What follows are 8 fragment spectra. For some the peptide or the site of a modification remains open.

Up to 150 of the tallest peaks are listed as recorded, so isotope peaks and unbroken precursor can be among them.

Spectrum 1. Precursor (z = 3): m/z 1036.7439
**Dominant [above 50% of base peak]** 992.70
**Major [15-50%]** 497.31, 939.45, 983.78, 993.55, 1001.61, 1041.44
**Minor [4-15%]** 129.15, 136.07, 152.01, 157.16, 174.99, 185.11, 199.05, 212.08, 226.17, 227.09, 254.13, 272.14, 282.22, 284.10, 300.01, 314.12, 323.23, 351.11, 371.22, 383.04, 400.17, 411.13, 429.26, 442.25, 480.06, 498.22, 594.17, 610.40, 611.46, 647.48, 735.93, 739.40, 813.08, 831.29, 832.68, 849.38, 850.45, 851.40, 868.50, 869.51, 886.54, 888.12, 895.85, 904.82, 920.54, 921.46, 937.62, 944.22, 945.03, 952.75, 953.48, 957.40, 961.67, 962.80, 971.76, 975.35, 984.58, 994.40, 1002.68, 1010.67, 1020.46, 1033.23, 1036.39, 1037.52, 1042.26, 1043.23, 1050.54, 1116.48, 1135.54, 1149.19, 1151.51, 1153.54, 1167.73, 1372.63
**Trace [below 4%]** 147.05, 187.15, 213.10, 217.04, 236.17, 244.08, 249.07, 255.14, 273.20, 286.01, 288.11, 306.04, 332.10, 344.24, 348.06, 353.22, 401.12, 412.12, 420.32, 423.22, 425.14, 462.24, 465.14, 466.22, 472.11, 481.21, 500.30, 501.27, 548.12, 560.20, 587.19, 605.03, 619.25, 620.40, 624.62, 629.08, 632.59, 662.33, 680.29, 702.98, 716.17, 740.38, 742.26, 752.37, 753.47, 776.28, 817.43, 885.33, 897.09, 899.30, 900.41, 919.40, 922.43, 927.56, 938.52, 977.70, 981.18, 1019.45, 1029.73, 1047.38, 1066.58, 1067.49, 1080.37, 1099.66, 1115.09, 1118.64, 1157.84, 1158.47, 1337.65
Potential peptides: {"VS[Phospho]DSESEDPPRPQAS[Phospho]DSES[Phospho]EELPKPR": "35%", "VSDS[Phospho]ESEDPPRPQAS[Phospho]DSES[Phospho]EELPKPR": "15%", "VSDSES[Phospho]EDPPRPQAS[Phospho]DSES[Phospho]EELPKPR": "15%", "VS[Phospho]DSESEDPPRPQAS[Phospho]DS[Phospho]ESEELPKPR": "10%", "anything else": "25%"}
Marked peaks (best match): y2 = 272.14, b3-H3PO4 = 284.10, b4-H3PO4 = 371.22, y3 = 400.17, y4 = 497.31, y4 iso1 = 498.22, b6-H3PO4 = 587.19, y5 = 610.40, y5 iso1 = 611.46, b8-H3PO4 = 831.29, y7 = 868.50, y18-H3PO4++ = 1041.44, y9-H3PO4 = 1066.58, y10-H3PO4 = 1153.54

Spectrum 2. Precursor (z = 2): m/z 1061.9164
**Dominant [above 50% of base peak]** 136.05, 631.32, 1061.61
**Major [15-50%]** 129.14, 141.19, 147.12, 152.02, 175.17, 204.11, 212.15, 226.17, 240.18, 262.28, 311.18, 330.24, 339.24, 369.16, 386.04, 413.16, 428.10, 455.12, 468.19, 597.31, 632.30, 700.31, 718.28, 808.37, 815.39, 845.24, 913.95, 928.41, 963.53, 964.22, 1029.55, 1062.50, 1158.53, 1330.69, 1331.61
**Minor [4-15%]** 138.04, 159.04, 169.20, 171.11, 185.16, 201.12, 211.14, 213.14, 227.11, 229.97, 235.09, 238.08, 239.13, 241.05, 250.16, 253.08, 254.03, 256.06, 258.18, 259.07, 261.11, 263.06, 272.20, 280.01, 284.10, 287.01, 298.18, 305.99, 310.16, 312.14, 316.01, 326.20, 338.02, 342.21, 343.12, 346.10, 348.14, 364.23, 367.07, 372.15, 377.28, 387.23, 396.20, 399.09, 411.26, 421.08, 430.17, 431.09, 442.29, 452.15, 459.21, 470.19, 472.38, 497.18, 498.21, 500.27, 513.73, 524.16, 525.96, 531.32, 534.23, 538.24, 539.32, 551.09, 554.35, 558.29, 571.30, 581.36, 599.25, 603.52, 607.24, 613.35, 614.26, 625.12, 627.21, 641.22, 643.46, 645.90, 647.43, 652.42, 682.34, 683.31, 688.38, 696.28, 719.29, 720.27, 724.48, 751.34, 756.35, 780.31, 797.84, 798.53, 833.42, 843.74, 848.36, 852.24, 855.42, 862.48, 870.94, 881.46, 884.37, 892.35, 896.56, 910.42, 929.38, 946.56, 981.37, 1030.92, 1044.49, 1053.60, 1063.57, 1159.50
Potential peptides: {"VAS[Phospho]VEEGDETLDS[Phospho]PGSQSR": "80%", "VAS[Phospho]VEEGDET[Phospho]LDSPGSQSR": "20%"}
Marked peaks (best match): b2 = 171.11, y1 = 175.17, b3-H3PO4 = 240.18, y2 = 262.28, a3 = 310.16, b3 = 338.02, b4-H3PO4 = 339.24, b5-H3PO4 = 468.19, y5 = 534.23, a5 = 538.24, b6-H3PO4 = 597.31, y6 = 631.32, y6 iso1 = 632.30, y7-H3PO4 = 700.31, y7 = 798.53, y8-H3PO4 = 815.39, y9-H3PO4 = 928.41, y9-H3PO4 iso1 = 929.38, y10-H3PO4 = 1029.55, y11-H3PO4 = 1158.53, y11-H3PO4 iso1 = 1159.50, y13-H3PO4 = 1330.69, y13-H3PO4 iso1 = 1331.61

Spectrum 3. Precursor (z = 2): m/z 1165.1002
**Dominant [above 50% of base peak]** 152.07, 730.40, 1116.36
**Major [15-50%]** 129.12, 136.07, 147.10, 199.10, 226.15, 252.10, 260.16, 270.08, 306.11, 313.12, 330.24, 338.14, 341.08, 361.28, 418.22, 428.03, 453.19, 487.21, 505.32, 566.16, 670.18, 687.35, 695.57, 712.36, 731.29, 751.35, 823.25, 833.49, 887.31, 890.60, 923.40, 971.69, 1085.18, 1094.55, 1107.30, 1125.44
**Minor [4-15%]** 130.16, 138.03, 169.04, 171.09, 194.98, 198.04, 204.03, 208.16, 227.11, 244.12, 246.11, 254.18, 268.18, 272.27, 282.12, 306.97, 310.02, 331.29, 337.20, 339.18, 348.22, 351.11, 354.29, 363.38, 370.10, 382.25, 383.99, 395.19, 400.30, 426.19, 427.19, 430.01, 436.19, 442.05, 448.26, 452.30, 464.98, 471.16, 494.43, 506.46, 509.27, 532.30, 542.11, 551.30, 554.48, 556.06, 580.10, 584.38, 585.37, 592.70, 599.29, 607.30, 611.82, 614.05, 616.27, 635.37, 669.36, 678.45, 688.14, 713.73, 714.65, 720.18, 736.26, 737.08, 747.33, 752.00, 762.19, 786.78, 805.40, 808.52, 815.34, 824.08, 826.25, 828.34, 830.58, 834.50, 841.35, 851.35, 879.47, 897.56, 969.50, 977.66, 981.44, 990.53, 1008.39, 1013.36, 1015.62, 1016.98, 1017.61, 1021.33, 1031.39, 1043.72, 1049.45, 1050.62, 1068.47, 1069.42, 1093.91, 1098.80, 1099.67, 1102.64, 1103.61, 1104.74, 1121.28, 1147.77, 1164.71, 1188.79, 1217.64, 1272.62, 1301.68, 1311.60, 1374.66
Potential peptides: {"TPALS[Phospho]PQRPLTTQQPQSGTLK": "45%", "TPALSPQRPLT[Phospho]TQQPQSGTLK": "30%", "TPALSPQRPLTT[Phospho]QQPQSGTLK": "20%"}
Marked peaks (best match): y1-H2O = 129.12, y1 = 147.10, a2 = 171.09, b2 = 199.10, b3-H2O = 252.10, y2 = 260.16, b3 = 270.08, y3 = 361.28, y4 = 418.22, b5-H3PO4 = 452.30, y5 = 505.32, y5 iso1 = 506.46, b5-H2O = 532.30, y6-NH3 = 616.27, y7-H2O = 712.36, y7 = 730.40, y7 iso1 = 731.29, a7 = 747.33, b8-H3PO4 = 833.49, y16++ = 890.60, y9-NH3 = 969.50, prec-H3PO4++ = 1116.36, y12 = 1301.68

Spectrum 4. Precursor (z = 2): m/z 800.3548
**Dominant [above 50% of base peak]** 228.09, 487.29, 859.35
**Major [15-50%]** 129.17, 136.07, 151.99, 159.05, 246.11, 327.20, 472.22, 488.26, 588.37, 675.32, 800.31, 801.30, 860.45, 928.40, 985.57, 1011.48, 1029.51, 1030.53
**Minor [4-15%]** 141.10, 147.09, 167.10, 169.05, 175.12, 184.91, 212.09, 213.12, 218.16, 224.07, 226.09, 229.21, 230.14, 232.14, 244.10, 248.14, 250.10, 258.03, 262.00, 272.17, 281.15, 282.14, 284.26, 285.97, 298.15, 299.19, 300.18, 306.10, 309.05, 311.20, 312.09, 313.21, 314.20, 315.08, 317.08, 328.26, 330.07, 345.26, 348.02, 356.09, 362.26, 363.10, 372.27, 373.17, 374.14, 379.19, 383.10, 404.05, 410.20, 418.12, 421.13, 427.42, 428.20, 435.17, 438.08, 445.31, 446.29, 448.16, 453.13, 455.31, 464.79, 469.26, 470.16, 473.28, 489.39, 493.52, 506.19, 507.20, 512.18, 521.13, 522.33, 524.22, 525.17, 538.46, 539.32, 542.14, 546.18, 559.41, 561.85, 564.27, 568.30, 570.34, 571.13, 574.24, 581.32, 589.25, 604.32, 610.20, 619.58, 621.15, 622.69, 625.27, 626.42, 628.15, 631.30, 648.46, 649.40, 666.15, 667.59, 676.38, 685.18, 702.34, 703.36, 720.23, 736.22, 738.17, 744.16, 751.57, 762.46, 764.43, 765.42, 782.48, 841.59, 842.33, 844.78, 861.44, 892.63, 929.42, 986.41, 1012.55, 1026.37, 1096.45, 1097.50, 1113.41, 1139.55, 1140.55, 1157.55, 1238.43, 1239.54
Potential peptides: {"TGSVQTS[Phospho]PSSTPGTGR": "98%"}
Elemental formula: C60H103N20O29P
Share of listed intensity explained: 39%
Marked peaks: b2-H2O = 141.10, b2 = 159.05, y1 = 175.12, a3 = 218.16, b3-H2O = 228.09, y2 = 232.14, b3 = 246.11, a4 = 317.08, b4-H2O = 327.20, b4 = 345.26, a5 = 445.31, b5-H2O = 455.31, y5-H2O = 469.26, y5 = 487.29, y5 iso1 = 488.26, y6-H2O = 570.34, b6 = 574.24, y6 = 588.37, y6 iso1 = 589.25, y7 = 675.32, y7 iso1 = 676.38, prec-H3PO4++ = 751.57, y8 = 762.46, y9 = 859.35, y9 iso1 = 860.45, y10-H3PO4 = 928.40, y10-H3PO4 iso1 = 929.42, y10 = 1026.37, y11-H3PO4 = 1029.51, b11-NH3 = 1096.45, b11 = 1113.41, y12-H3PO4 = 1157.55

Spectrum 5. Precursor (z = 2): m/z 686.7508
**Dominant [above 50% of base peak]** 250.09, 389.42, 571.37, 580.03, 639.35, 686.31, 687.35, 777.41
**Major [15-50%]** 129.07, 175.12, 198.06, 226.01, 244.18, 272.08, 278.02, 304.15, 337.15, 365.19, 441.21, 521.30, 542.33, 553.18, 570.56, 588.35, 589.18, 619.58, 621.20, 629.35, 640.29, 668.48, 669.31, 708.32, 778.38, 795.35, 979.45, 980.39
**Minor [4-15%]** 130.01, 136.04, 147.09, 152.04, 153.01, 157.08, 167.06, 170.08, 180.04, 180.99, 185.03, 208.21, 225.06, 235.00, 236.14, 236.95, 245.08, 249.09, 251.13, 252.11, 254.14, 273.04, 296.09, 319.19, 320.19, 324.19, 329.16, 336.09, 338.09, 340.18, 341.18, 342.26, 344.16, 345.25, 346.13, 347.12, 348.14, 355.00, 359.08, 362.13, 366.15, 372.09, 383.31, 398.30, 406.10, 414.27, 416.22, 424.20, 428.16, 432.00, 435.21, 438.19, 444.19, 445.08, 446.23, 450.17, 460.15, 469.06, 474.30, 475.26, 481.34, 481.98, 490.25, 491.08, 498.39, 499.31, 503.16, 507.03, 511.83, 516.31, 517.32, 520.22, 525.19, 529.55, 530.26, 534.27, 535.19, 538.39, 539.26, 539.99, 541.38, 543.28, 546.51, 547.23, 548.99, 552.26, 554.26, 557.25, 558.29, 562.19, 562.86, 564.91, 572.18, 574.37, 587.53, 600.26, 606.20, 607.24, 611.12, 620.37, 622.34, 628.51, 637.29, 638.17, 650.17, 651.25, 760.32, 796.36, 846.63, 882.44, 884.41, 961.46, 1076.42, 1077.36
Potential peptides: {"QS[Phospho]PSSS[Phospho]PTHER": "95%"}
Elemental formula: C48H79N17O26P2
Share of listed intensity explained: 17%
Marked peaks: y1-H2O = 157.08, y1 = 175.12, b2-H3PO4 = 198.06, b2-H2O = 278.02, b2 = 296.09, y2 = 304.15, a3 = 365.19, y3-NH3 = 424.20, y3 = 441.21, b5-H3PO4 = 469.06, y4 = 542.33, y4 iso1 = 543.28, y5 = 639.35, y5 iso1 = 640.29, y6-H3PO4 = 708.32, y7-H3PO4 = 795.35, y8-H3PO4 = 882.44, y9-H3PO4 = 979.45

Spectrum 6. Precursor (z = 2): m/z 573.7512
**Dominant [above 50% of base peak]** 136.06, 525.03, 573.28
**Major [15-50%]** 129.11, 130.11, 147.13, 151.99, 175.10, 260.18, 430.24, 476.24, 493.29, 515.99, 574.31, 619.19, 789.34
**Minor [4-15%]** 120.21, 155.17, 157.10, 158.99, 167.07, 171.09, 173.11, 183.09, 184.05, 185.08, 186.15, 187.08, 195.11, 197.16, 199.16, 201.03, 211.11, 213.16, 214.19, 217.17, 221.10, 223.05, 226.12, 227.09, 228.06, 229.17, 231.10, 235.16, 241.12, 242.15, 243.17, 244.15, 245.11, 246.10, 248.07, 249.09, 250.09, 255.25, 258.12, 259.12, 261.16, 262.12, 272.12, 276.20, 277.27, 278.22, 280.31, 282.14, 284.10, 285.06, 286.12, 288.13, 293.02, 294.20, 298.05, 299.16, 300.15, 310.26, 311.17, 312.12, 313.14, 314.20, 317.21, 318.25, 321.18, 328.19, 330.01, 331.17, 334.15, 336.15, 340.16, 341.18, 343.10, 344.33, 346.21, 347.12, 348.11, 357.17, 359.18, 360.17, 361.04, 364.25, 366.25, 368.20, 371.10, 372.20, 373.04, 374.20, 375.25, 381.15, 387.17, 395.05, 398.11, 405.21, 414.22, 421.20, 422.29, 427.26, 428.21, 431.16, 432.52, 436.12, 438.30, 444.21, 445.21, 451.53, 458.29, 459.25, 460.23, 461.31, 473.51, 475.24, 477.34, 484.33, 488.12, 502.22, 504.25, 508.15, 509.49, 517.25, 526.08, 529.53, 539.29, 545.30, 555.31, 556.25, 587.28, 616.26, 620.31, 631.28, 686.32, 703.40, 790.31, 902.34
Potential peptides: {"KTSLS[Phospho]SDSNK": "70%", "EESSSIS[Phospho]SLK": "5%", "anything else": "25%"}
Marked peaks (best match): y1-H2O = 129.11, y1 = 147.13, b2-NH3 = 213.16, y2-NH3 = 244.15, b3 = 317.21, y3-NH3 = 331.17, b4 = 430.24, prec-H3PO4++ = 525.03, y6-H3PO4 = 619.19, y6-H3PO4 iso1 = 620.31, b9-H3PO4 = 902.34

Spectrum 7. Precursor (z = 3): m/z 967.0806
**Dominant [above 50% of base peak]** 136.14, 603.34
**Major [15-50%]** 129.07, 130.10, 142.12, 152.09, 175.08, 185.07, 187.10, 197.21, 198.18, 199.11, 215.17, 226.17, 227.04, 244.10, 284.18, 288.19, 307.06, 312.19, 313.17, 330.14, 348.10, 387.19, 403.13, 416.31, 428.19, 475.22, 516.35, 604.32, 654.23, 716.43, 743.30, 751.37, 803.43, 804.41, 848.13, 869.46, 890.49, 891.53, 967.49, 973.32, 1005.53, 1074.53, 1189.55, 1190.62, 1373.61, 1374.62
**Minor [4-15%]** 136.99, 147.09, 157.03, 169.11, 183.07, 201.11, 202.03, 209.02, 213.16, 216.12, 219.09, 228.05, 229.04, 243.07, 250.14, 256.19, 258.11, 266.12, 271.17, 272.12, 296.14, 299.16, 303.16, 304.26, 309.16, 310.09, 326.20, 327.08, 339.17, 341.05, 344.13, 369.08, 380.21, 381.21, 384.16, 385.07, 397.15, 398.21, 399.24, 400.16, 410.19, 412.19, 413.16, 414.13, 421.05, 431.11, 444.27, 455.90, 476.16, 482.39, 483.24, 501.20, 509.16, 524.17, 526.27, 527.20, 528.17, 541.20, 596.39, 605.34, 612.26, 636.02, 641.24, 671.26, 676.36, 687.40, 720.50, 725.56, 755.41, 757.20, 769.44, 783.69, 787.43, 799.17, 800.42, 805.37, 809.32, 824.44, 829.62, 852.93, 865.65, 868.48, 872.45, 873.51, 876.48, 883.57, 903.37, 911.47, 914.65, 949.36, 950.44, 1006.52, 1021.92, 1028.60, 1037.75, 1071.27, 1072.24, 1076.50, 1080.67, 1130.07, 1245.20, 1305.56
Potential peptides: {"LTSNQSQGSALDKS[Phospho]DDS[Phospho]DSSLSEVLR": "75%", "LTSNQSQGS[Phospho]ALDKSDDS[Phospho]DSSLSEVLR": "15%"}
Marked peaks (best match): y1 = 175.08, a2 = 187.10, b2 = 215.17, y2-NH3 = 271.17, b3-H2O = 284.18, y2 = 288.19, y3 = 387.19, b4-H2O = 398.21, y4 = 516.35, b5-H2O = 526.27, y5 = 603.34, y5 iso1 = 604.32, y6 = 716.43, y7 = 803.43, y7 iso1 = 804.41, y8-H2O = 872.45, y8 = 890.49, y8 iso1 = 891.53, b9 = 903.37, y9 = 1005.53, y10-H3PO4 = 1074.53, y11-H3PO4 = 1189.55, y11-H3PO4 iso1 = 1190.62

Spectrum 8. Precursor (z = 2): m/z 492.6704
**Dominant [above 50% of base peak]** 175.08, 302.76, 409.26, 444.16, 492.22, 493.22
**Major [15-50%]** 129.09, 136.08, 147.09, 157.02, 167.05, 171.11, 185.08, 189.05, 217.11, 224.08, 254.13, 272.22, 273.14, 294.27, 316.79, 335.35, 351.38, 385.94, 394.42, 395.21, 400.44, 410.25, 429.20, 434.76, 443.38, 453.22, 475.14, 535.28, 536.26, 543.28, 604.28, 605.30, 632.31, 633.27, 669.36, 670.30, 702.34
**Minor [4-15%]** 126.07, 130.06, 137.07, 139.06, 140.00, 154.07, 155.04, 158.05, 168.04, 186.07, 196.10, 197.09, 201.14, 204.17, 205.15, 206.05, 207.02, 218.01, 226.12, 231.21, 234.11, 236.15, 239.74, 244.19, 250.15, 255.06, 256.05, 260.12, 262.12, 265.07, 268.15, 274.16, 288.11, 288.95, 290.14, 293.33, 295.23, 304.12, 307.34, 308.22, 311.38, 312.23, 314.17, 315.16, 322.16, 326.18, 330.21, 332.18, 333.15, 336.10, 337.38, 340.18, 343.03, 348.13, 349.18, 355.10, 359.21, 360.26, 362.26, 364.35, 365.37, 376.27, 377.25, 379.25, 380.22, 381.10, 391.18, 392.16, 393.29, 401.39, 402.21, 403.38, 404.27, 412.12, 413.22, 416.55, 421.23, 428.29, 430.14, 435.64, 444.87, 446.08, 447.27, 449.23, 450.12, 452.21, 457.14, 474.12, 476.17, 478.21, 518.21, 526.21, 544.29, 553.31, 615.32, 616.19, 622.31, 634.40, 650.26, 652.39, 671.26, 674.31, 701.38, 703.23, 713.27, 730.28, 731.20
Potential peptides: {"SPS[Phospho]GS[Phospho]PHR": "85%", "S[Phospho]PSGS[Phospho]PHR": "10%"}
Elemental formula: C33H55N13O18P2
Share of listed intensity explained: 20%
Marked peaks (best match): a2 or y1-H2O = 157.02, b2-H2O = 167.05, y1 = 175.08, b2 = 185.08, b3-H3PO4 = 254.13, y2 = 312.23, b4-H2O or y3-H2O = 391.18, y3 = 409.26, y3 iso1 = 410.25, prec-H3PO4++ = 444.16, y4-H3PO4 or b5-H3PO4 = 478.21, y5-H3PO4 = 535.28, y5-H3PO4 iso1 = 536.26, y6-H3PO4 = 702.34, y6-H3PO4 iso1 = 703.23

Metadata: The sample is from Mus musculus. Analysis was carried out on Orbitrap Fusion Lumos. The fragment scans are low resolution (about ±0.5 m/z).